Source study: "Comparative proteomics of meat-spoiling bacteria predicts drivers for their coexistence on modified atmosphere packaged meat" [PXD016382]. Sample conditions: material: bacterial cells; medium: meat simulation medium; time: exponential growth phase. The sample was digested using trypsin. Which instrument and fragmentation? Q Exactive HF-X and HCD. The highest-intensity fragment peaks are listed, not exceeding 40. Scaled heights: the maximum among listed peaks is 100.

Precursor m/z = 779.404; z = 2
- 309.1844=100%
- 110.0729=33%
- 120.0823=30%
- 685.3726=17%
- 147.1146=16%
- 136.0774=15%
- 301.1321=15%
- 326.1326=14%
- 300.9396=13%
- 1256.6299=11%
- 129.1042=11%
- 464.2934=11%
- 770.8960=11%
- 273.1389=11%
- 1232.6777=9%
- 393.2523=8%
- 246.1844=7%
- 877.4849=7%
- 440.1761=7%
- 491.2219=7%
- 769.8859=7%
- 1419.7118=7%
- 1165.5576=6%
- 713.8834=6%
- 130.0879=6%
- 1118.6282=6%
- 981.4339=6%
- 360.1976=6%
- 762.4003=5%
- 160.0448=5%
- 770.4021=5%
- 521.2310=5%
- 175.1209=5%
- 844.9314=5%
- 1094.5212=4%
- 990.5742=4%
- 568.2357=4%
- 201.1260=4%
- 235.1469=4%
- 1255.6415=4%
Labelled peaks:
* 110.0729 = imm. H
* 120.0823 = imm. F
* 129.1042 = y1-H2O
* 130.0879 = y1-NH3
* 147.1146 = y1
* 246.1844 = y2
* 326.1326 = b3
* 393.2523 = y3
* 440.1761 = b4
* 464.2934 = y4
* 491.2219 = b9(2+)
* 568.2357 = b5
* 685.3726 = y12(2+)
* 713.8834 = y13(2+)
* 770.4021 = p-H2O(2+)
* 770.8960 = p-NH3(2+)
* 877.4849 = y8
* 981.4339 = b9
* 990.5742 = y9
* 1094.5212 = b10
* 1118.6282 = y10
* 1165.5576 = b11
* 1232.6777 = y11
Match: MGHNQLDNAIAFVK
Match probability: 99%
Next best: n/a
Elemental formula: C68H108N20O20S; Share of listed intensity explained: 52%; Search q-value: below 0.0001; Residues whose order the peaks leave open: D7-A9